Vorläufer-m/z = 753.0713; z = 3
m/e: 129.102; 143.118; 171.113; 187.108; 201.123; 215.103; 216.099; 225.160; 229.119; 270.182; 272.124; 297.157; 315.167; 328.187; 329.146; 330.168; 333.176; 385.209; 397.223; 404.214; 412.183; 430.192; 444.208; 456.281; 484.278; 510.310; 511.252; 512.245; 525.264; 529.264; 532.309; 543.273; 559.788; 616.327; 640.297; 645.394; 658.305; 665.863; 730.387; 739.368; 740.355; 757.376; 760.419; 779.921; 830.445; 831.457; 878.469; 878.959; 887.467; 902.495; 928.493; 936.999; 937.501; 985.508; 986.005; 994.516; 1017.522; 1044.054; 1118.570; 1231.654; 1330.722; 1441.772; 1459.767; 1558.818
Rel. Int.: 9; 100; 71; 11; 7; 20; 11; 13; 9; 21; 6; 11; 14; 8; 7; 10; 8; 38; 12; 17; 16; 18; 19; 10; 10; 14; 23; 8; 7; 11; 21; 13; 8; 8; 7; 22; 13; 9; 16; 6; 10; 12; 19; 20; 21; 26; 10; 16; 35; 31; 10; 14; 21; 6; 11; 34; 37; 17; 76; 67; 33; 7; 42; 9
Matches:
1) GLVDVNTVEVLTDAADIKAGEK, probability 99%
PTMs: none; Calculated mass: 2256.1849 Da; Matched intensity: 83%; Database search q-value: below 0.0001; Source protein: Cytochrome c class I (Celly_2052, F0RE99); Organism: Cellulophaga lytica
Interpreted peaks:
- y1-H2O, 129.102
- a2, 143.118
- b2, 171.113
- int(VD-CO), 187.108
- int(TV), 201.123
- int(VD), 215.103
- int(NT), 216.099
- int(VE), 229.119
- b3, 270.182
- y3-H2O, 315.167
- int(LVD), 328.187
- int(DVN), 329.146
- int(TVE), 330.168
- y3, 333.176
- b4, 385.209
- y4, 404.214
- int(DVNT), 430.192
- int(NTVE), 444.208
- a5, 456.281
- b5, 484.278
- y5, 532.309
- y11++, 559.788
- y12++, 616.327
- y6, 645.394
- y13++, 665.863
- y14++, 730.387
- y7, 760.419
- y15++, 779.921
- y16++, 830.445
- y8, 831.457
- y17-NH3++, 878.959
- y17++, 887.467
- y9, 902.495
- y18-NH3++, 928.493
- y18++, 936.999
- y18++ iso1, 937.501
- y19-H2O++, 985.508
- y19-NH3++, 986.005
- y19++, 994.516
- y10, 1017.522
- y20++, 1044.054
- y11, 1118.570
- y12, 1231.654
- y13, 1330.722
- y14, 1459.767

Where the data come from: The study's record names Cellulophaga lytica and Pseudosulfitobacter pseudonitzschiae. Sample details: material: cells from agar colonies; medium: RMAR agar (1.2% agar). The sample was digested using trypsin. Tandem mass spectra were obtained on Orbitrap Exploris 480 by means of HCD fragmentation.